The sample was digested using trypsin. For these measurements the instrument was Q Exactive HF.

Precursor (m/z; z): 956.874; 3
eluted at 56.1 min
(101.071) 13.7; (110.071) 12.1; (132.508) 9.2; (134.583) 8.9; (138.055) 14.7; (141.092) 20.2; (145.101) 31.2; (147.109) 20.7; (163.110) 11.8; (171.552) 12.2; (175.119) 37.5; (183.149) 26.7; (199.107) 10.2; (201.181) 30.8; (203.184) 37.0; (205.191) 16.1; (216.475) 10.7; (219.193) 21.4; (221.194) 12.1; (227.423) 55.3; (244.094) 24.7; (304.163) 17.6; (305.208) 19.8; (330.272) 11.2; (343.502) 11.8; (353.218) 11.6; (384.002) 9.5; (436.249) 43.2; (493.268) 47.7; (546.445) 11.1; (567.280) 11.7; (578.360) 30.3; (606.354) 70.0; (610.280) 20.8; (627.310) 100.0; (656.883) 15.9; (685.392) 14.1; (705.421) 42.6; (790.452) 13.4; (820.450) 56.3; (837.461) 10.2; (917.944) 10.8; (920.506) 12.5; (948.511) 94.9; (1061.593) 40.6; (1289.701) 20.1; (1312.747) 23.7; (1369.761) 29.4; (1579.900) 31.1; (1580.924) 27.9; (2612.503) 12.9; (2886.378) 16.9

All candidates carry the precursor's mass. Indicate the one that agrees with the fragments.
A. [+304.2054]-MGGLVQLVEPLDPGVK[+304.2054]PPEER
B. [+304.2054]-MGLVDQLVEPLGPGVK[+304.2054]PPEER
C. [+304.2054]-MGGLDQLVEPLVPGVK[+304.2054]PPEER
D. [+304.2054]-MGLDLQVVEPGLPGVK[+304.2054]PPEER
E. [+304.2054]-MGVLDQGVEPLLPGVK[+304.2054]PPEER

[+304.2054]-MGLVDQLVEPLGPGVK[+304.2054]PPEER, option B.

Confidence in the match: 0.99
Ions assigned: {"101.071": "immonium Q", "175.119": "y1", "244.094": "internal-DQ", "304.163": "y2", "436.249": "b1", "493.268": "b2", "578.360": "a3", "606.354": "b3", "610.280": "y5-NH3", "627.310": "y5", "656.883": "y9++", "685.392": "y10++", "705.421": "b4", "790.452": "y12++", "820.450": "b5", "948.511": "b6", "1061.593": "b7", "1289.701": "b9", "1312.747": "y9", "1369.761": "y10", "1579.900": "y12"}